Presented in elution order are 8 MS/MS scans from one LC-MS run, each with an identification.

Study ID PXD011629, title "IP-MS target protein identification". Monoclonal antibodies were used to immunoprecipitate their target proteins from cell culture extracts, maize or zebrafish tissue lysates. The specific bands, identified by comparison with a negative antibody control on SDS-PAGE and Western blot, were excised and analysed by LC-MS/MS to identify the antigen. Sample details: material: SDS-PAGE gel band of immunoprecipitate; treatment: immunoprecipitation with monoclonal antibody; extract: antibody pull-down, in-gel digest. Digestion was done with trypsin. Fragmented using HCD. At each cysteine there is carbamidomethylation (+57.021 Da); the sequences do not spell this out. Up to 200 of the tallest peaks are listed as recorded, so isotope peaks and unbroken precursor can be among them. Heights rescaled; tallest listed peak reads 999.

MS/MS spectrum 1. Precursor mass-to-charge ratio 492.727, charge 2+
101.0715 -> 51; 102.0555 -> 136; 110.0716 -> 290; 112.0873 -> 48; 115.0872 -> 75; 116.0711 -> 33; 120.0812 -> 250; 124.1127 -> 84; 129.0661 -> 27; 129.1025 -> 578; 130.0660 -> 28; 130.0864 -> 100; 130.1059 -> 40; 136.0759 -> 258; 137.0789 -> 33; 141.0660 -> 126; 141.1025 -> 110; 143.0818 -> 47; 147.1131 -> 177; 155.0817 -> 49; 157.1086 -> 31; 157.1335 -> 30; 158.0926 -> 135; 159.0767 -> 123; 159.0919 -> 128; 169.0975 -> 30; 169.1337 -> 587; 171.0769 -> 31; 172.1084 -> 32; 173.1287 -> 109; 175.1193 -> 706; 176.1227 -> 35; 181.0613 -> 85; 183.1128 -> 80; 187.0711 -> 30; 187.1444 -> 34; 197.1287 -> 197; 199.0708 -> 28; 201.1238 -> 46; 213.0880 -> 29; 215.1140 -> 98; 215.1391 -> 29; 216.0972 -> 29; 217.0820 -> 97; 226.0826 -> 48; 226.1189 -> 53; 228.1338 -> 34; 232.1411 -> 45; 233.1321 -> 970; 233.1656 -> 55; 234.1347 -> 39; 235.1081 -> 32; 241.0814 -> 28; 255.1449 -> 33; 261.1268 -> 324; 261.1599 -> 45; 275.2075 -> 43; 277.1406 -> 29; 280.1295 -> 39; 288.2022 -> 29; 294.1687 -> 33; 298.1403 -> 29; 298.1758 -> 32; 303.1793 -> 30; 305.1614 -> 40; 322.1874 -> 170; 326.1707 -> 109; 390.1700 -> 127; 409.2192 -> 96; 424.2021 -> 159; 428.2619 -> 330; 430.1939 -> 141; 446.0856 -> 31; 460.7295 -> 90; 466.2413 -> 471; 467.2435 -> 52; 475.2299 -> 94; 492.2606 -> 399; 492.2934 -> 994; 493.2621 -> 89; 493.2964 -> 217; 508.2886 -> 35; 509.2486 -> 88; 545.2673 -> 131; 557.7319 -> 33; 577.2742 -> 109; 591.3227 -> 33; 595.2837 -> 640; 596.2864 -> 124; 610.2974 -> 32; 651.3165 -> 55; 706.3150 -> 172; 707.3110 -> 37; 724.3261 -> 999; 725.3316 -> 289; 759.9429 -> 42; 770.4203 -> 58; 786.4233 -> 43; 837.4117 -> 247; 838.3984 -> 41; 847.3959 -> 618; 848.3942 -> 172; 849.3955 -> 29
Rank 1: M(+15.99)LEEGSFR
Certainty: firm, 99%
Chemical formula: C41H65N11O15S | Explained intensity: 46%
Assigned peaks: 175.12 [y1+]; 322.19 [y2+]; 409.22 [y3+]; 466.24 [y4+]; 595.28 [y5+]; 724.33 [y6+]; 837.41 [y7+]; 261.13 [b2+]; 390.17 [b3+]; 157.11 [y1-H2O+]; 158.09 [y1-NH3+]; 305.16 [y2-NH3+]; 577.27 [y5-H2O+]; 706.32 [y6-H2O+]; 197.13 [b2-CH4SO+]; 326.17 [b3-CH4SO+]; 233.13 [a2+]; 460.73 [p-CH4SO++]; 159.08 [EG-CO internal]; 187.07 [EG internal]; 235.11 [SF internal]; 102.06 [E immonium]; 112.09 [R-NH3 immonium]; 120.08 [F immonium]; 176.12 [y1+ isotope]; 234.13 [a2+ isotope]; 467.24 [y4+ isotope]; 596.29 [y5+ isotope]; 725.33 [y6+ isotope]

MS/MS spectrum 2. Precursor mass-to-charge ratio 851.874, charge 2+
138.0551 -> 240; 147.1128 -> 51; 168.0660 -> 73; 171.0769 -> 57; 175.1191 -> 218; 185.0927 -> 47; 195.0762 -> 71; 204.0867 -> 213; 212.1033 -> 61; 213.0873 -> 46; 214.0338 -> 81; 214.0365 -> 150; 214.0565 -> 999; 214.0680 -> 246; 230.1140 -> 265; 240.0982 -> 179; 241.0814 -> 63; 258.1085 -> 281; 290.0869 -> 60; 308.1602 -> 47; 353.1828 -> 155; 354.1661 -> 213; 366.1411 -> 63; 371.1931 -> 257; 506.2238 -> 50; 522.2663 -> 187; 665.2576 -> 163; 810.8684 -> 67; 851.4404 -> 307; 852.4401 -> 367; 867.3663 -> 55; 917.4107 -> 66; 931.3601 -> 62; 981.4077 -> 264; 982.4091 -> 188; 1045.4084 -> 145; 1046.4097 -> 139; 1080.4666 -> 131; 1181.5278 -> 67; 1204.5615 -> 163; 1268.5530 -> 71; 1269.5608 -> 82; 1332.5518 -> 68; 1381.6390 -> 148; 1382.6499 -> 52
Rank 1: QELSTVNM(+15.99)M(+15.99)DEFAR
Certainty: good, 90%
Chemical formula: C69H111N19O27S2 | Explained intensity: 45% | Protein match: Guided entry of tail-anchored proteins factor 1 (GET1, O00258) | Residues: 58-71
Assigned peaks: 175.12 [y1+]; 522.27 [y4+]; 931.36 [y7+]; 1045.41 [y8+]; 1332.55 [y11+]; 258.11 [b2+]; 371.19 [b3+]; 867.37 [y7-CH4SO+]; 981.41 [y8-CH4SO+]; 1181.53 [y10-CH4SO+]; 1268.55 [y11-CH4SO+]; 1381.64 [y12-CH4SO+]; 240.10 [b2-H2O+]; 241.08 [b2-NH3+]; 353.18 [b3-H2O+]; 354.17 [b3-NH3+]; 230.11 [a2+]; 982.41 [y8-CH4SO+ isotope]; 1046.41 [y8+ isotope]; 1269.56 [y11-CH4SO+ isotope]; 1382.65 [y12-CH4SO+ isotope]

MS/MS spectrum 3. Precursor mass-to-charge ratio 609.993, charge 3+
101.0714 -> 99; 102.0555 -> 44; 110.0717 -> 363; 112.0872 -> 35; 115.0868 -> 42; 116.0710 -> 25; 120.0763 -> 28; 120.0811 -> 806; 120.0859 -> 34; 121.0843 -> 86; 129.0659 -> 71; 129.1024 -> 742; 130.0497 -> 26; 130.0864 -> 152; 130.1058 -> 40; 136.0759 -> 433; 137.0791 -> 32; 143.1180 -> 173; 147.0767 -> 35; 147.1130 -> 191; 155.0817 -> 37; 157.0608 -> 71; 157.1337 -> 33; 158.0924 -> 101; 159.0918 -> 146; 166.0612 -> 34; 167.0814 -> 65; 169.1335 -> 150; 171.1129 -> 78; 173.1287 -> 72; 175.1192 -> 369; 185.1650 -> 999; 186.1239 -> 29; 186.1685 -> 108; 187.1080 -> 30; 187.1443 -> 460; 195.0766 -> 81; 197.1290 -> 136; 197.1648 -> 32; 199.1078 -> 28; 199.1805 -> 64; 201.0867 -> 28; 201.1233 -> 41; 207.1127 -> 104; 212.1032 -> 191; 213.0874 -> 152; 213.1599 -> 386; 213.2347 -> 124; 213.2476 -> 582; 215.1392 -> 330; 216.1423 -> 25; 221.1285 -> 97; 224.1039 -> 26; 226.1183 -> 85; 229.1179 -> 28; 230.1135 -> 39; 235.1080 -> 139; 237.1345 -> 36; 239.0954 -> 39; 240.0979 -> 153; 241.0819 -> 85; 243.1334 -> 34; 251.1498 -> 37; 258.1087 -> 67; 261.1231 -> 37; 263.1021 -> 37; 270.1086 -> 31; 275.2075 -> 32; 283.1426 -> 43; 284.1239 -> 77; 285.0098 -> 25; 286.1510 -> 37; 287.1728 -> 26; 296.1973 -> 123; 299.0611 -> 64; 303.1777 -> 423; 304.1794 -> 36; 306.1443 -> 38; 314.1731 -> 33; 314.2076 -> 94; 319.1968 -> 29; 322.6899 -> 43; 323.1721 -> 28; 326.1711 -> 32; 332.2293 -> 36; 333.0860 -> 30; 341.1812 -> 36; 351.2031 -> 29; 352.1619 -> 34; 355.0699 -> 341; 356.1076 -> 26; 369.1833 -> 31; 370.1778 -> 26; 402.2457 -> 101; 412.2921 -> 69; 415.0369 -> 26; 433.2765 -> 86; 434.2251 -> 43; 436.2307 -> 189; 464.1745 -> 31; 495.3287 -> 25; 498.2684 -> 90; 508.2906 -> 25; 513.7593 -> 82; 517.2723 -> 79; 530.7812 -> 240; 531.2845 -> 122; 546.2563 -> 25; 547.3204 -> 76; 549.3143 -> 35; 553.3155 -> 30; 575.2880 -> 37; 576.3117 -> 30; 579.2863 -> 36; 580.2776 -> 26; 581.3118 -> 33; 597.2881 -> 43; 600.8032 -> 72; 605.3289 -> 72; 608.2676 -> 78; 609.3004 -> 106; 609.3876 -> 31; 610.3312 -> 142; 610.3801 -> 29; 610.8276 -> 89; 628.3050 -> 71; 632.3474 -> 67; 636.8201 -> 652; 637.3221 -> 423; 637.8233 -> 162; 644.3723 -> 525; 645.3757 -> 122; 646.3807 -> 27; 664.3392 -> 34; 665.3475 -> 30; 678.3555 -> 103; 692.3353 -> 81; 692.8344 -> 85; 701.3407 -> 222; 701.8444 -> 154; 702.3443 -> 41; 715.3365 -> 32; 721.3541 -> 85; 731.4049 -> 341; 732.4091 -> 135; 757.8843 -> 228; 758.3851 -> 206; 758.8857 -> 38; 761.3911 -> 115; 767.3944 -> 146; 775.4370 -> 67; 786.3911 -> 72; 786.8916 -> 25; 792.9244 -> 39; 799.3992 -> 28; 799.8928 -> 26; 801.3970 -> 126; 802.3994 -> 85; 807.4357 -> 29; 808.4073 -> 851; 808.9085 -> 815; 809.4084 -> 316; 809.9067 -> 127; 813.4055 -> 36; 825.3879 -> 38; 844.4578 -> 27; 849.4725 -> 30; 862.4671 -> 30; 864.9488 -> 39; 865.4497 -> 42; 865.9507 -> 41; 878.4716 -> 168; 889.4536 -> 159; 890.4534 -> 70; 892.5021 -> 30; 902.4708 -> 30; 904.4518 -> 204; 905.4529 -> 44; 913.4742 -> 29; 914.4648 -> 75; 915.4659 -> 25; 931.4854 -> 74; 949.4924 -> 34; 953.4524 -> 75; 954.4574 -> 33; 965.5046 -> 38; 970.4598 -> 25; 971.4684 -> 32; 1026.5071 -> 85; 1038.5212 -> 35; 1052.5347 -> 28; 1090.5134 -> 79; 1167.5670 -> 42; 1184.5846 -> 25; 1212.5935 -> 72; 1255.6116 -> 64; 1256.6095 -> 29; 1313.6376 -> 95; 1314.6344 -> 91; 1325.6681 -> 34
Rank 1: VITLEPDRPEVFEQR
Certainty: firm, 99%
Chemical formula: C81H130N22O26 | Explained intensity: 41% | Protein match: Tetratricopeptide repeat protein 13 (TTC13, Q8NBP0) | Residues: 208-222
Assigned peaks: 175.12 [y1+]; 303.18 [y2+]; 579.29 [y4+]; 678.36 [y5+]; 904.45 [y7+]; 530.78 [y8++]; 636.82 [y10++]; 701.34 [y11++]; 757.88 [y12++]; 808.41 [y13++]; 864.95 [y14++]; 213.16 [b2+]; 314.21 [b3+]; 158.09 [y1-NH3+]; 286.15 [y2-NH3+]; 1255.61 [y10-NH3+]; 628.31 [y10-NH3++]; 692.34 [y11-H2O++]; 692.83 [y11-NH3++]; 799.40 [y13-H2O++]; 296.20 [b3-H2O+]; 185.17 [a2+]; 326.17 [PEV internal]; 101.07 [Q immonium]; 102.06 [E immonium]; 112.09 [R-NH3 immonium]; 120.08 [F immonium]; 121.08 [F immonium isotope]; 186.17 [a2+ isotope]; 304.18 [y2+ isotope]; 531.28 [y8++ isotope]; 637.32 [y10++ isotope]; 637.82 [y10++ 2nd isotope]; 701.84 [y11++ isotope]; 702.34 [y11++ 2nd isotope]; 758.39 [y12++ isotope]; 758.89 [y12++ 2nd isotope]; 808.91 [y13++ isotope]; 809.41 [y13++ 2nd isotope]; 809.91 [y13++ 3rd isotope]; 865.45 [y14++ isotope]; 865.95 [y14++ 2nd isotope]; 905.45 [y7+ isotope]; 1256.61 [y10-NH3+ isotope]
Further peaks fit a co-eluting peptide: AAYFGIYDTAK (2+, m/z 610.30): 147.11 [y1+]; 306.14 [b3+]; 319.20 [y3+]; 434.23 [y4+]; 597.29 [y5+]; 767.39 [y7+]; 914.46 [y8+]

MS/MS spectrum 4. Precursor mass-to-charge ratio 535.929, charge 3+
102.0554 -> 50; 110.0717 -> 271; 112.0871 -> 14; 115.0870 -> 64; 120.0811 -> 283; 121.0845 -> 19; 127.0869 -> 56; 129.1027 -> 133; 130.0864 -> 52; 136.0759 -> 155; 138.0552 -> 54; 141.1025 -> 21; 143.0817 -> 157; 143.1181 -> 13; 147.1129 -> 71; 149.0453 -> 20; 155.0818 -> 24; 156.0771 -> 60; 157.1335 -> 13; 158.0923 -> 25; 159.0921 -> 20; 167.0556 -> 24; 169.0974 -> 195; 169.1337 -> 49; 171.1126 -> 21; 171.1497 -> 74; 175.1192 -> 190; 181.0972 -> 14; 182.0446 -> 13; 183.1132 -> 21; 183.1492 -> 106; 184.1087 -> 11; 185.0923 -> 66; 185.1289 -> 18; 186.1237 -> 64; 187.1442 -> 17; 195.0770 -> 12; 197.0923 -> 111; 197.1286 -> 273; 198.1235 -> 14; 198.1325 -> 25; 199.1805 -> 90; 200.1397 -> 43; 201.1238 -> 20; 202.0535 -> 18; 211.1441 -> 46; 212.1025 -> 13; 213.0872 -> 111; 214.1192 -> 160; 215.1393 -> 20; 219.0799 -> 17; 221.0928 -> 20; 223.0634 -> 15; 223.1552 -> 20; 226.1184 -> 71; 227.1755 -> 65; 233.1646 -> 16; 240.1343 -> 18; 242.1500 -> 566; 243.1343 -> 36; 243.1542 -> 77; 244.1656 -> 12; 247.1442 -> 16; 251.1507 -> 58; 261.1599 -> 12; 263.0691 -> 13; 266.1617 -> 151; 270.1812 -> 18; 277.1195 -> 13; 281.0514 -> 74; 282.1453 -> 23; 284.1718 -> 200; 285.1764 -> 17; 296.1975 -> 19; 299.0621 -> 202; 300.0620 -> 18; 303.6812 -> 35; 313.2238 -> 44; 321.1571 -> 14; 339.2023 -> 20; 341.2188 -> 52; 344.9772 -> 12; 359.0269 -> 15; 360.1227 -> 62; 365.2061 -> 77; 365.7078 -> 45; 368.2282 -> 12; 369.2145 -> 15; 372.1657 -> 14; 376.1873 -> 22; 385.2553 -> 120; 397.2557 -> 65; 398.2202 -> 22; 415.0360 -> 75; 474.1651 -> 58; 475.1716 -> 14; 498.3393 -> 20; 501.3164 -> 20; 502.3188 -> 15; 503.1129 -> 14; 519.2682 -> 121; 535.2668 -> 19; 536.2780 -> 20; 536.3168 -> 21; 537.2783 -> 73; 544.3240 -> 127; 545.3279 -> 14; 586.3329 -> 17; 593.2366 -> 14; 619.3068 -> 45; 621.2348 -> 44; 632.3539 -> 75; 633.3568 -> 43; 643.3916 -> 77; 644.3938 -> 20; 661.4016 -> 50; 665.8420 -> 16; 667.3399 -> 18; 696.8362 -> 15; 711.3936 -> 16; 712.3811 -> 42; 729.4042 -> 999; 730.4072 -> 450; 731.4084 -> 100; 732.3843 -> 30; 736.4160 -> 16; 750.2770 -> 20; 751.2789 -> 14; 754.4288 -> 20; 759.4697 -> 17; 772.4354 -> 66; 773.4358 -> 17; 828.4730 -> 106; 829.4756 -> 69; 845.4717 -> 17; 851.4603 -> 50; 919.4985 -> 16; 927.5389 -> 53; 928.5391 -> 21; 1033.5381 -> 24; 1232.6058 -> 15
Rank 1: VNPDM(+15.99)NFEVFIHK
Certainty: firm, 99%
Chemical formula: C73H108N18O21S | Explained intensity: 25% | Protein match: Ras-related GTP-binding protein C (RRAGC, Q9HB90) | Residues: 167-179
Assigned peaks: 147.11 [y1+]; 284.17 [y2+]; 397.26 [y3+]; 544.32 [y4+]; 643.39 [y5+]; 772.44 [y6+]; 919.50 [y7+]; 1033.54 [y8+]; 696.84 [y11++]; 214.12 [b2+]; 129.10 [y1-H2O+]; 130.09 [y1-NH3+]; 266.16 [y2-H2O+]; 754.43 [y6-H2O+]; 197.09 [b2-NH3+]; 186.12 [a2+]; 360.12 [PDM(+15.99) internal]; 376.19 [FEV internal]; 398.22 [FIH internal]; 474.17 [NPDM(+15.99) internal]; 621.23 [PDM(+15.99)NF internal]; 750.28 [PDM(+15.99)NFE internal]; 102.06 [E immonium]; 110.07 [H immonium]; 120.08 [F immonium]; 121.08 [F immonium isotope]; 285.18 [y2+ isotope]; 475.17 [NPDM(+15.99) internal isotope]; 545.33 [y4+ isotope]; 644.39 [y5+ isotope]; 751.28 [PDM(+15.99)NFE internal isotope]; 773.44 [y6+ isotope]
Further peaks fit a co-eluting peptide: AAVVPLGTWR (2+, m/z 535.31): 143.08 [b2+]; 175.12 [y1+]; 242.15 [b3+]; 341.22 [b4+]; 519.27 [y4+]; 632.35 [y5+]; 729.40 [y6+]; 828.47 [y7+]; 927.54 [y8+]

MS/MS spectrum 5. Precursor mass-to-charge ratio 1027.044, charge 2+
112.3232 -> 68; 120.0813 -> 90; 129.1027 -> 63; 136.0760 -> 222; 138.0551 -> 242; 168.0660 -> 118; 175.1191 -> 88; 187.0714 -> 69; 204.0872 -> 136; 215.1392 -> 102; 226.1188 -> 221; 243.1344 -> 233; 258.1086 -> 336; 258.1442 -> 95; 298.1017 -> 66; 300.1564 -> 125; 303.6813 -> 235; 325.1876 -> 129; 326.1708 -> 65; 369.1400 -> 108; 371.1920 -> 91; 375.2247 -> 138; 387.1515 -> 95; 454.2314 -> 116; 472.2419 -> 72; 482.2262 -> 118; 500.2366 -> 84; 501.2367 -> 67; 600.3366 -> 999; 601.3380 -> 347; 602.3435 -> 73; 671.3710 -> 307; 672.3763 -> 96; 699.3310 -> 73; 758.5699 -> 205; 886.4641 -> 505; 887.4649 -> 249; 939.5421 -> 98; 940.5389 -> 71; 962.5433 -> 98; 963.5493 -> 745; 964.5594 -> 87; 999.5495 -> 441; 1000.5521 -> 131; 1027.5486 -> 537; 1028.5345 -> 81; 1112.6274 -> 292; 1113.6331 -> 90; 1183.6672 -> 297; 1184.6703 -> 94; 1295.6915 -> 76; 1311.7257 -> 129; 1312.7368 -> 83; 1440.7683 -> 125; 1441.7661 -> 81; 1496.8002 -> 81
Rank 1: LEGEALEQAIISQAPQVEK
Certainty: firm, 98%
Chemical formula: C89H149N23O32 | Explained intensity: 64% | Protein match: Tyrosine-protein kinase ZAP-70 (ZAP70, P43403) | Residues: 133-151
Assigned peaks: 375.22 [y3+]; 600.34 [y5+]; 671.37 [y6+]; 886.46 [y8+]; 999.55 [y9+]; 1112.63 [y10+]; 1183.67 [y11+]; 1311.73 [y12+]; 1440.77 [y13+]; 243.13 [b2+]; 300.16 [b3+]; 500.24 [b5+]; 129.10 [y1-H2O+]; 258.14 [y2-H2O+]; 482.23 [b5-H2O+]; 215.14 [a2+]; 472.24 [a5+]; 187.07 [EG internal]; 226.12 [PQ internal]; 258.11 [EQ internal]; 325.19 [PQV internal]; 371.19 [LEQ internal]; 387.15 [EGEA internal]; 454.23 [PQVE internal]; 601.34 [y5+ isotope]; 602.34 [y5+ 2nd isotope]; 672.38 [y6+ isotope]; 887.46 [y8+ isotope]; 1000.55 [y9+ isotope]; 1113.63 [y10+ isotope]; 1184.67 [y11+ isotope]; 1312.74 [y12+ isotope]; 1441.77 [y13+ isotope]

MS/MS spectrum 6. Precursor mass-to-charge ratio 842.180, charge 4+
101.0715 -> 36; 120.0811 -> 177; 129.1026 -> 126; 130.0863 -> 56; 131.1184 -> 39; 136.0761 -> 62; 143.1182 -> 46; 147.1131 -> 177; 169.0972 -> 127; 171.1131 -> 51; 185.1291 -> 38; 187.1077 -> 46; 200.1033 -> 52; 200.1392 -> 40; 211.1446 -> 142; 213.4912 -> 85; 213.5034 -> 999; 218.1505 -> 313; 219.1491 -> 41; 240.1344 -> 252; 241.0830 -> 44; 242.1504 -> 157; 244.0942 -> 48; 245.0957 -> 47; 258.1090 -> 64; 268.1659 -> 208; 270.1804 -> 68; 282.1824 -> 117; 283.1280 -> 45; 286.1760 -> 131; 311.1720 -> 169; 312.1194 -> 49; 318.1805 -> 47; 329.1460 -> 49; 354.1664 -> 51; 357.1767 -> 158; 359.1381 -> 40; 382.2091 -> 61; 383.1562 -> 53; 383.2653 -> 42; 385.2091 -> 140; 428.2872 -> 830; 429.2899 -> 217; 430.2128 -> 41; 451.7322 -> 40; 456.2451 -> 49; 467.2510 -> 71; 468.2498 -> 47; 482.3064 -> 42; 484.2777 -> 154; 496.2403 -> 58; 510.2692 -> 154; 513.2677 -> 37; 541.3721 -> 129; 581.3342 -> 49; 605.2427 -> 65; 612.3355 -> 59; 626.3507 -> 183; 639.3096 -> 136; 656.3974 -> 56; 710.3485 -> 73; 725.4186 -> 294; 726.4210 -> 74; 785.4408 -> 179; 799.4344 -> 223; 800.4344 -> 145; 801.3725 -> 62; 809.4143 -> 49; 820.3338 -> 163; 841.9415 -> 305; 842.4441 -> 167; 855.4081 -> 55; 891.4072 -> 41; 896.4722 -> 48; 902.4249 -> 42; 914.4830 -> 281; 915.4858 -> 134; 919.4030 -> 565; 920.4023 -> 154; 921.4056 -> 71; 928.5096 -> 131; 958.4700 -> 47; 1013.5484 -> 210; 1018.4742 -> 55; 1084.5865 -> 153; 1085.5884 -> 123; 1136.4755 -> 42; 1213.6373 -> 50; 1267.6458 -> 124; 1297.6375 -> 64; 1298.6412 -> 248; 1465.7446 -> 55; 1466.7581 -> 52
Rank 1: IQDVGLVPM(+15.99)GGVM(+15.99)SGAVPAAAAQEAVEEDIPIAK
Certainty: good, 90%
Chemical formula: C145H241N37O50S2 | Explained intensity: 48% | Protein match: Large ribosomal subunit protein bL12m (MRPL12, P52815) | Residues: 92-125
Assigned peaks: 147.11 [y1+]; 218.15 [y2+]; 428.29 [y4+]; 541.37 [y5+]; 656.40 [y6+]; 785.44 [y7+]; 914.48 [y8+]; 1013.55 [y9+]; 1084.59 [y10+]; 1213.64 [y11+]; 242.15 [b2+]; 357.18 [b3+]; 456.25 [b4+]; 513.27 [b5+]; 626.35 [b6+]; 725.42 [b7+]; 129.10 [y1-H2O+]; 130.09 [y1-NH3+]; 200.14 [y2-H2O+]; 896.47 [y8-H2O+]; 1465.74 [y14-H2O+]; 496.24 [b5-NH3+]; 240.13 [PAA internal]; 268.17 [AVP internal]; 270.18 [VGL internal]; 282.18 [PIA internal]; 311.17 [PAAA internal]; 329.15 [AQE internal]; 359.14 [PM(+15.99)GG internal]; 382.21 [PAAAA internal]; 385.21 [DVGL internal]; 510.27 [PAAAAQ internal]; 605.24 [PM(+15.99)GGVM(+15.99) internal]; 101.07 [Q immonium]; 429.29 [y4+ isotope]; 726.42 [b7+ isotope]; 915.49 [y8+ isotope]; 1085.59 [y10+ isotope]; 1466.76 [y14-H2O+ isotope]

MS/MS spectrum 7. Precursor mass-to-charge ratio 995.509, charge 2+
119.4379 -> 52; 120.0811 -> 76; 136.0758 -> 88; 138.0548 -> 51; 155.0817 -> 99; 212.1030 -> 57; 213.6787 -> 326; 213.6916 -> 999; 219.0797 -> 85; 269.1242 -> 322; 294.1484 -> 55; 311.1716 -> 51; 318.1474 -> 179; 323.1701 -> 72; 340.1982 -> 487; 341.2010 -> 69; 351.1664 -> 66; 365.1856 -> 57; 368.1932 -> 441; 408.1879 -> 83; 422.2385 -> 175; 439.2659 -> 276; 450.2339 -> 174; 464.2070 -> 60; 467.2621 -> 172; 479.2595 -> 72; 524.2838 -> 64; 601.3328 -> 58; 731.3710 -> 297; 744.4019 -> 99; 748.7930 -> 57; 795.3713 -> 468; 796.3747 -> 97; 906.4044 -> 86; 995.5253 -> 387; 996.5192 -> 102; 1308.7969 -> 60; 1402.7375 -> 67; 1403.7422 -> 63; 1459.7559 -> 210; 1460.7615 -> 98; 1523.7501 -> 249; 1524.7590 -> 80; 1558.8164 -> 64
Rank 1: GPNVVGPYGLLQPFADAM(+15.99)K
Certainty: good, 90%
Chemical formula: C91H140N22O26S | Explained intensity: 61% | Protein match: NADH-ubiquinone oxidoreductase chain 1 (MT-ND1, P03886) | Residues: 36-54
Assigned peaks: 294.15 [y2+]; 365.19 [y3+]; 795.37 [y7+]; 1523.75 [y14+]; 155.08 [b2+]; 269.12 [b3+]; 368.19 [b4+]; 467.26 [b5+]; 524.28 [b6+]; 731.37 [y7-CH4SO+]; 906.40 [y8-NH3+]; 1402.74 [y13-CH4SO+]; 1459.76 [y14-CH4SO+]; 351.17 [b4-NH3+]; 450.23 [b5-NH3+]; 340.20 [a4+]; 439.27 [a5+]; 311.17 [PNV internal]; 318.15 [GPY internal]; 120.08 [F immonium]; 136.08 [Y immonium]; 341.20 [a4+ isotope]; 796.37 [y7+ isotope]; 1403.74 [y13-CH4SO+ isotope]; 1460.76 [y14-CH4SO+ isotope]; 1524.76 [y14+ isotope]

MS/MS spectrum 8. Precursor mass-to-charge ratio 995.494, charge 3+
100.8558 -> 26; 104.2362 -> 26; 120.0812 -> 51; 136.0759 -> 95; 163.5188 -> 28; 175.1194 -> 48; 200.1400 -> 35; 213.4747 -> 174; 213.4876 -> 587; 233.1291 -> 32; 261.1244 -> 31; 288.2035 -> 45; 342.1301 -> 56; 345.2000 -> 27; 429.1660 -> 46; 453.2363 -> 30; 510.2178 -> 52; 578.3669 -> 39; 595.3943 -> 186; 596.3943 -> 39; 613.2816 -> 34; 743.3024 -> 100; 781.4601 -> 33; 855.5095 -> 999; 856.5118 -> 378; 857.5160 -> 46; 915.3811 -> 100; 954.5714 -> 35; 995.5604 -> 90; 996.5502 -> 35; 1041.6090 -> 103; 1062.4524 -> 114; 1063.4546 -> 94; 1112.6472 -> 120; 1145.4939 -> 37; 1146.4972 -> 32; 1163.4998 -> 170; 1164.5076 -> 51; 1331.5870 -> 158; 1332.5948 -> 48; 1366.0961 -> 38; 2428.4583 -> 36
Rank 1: HEEEAFTAFTPAPEDSLASVPYPPLLR
Certainty: good, 90%
Chemical formula: C137H202N32O43 | Explained intensity: 73% | Protein match: Small ribosomal subunit protein mS34 (MRPS34, P82930) | Residues: 145-171
Assigned peaks: 175.12 [y1+]; 288.20 [y2+]; 595.39 [y5+]; 855.51 [y7+]; 954.57 [y8+]; 1041.61 [y9+]; 1112.65 [y10+]; 743.30 [b6+]; 915.38 [b8+]; 1062.45 [b9+]; 1163.50 [b10+]; 1331.59 [b12+]; 578.37 [y5-NH3+]; 1145.49 [b10-H2O+]; 233.13 [PY-CO internal]; 261.12 [PY internal]; 342.13 [PED internal]; 510.22 [PAPED internal]; 613.28 [PEDSLA internal]; 120.08 [F immonium]; 136.08 [Y immonium]; 596.39 [y5+ isotope]; 856.51 [y7+ isotope]; 857.52 [y7+ 2nd isotope]; 1063.45 [b9+ isotope]; 1146.50 [b10-H2O+ isotope]; 1164.51 [b10+ isotope]; 1332.59 [b12+ isotope]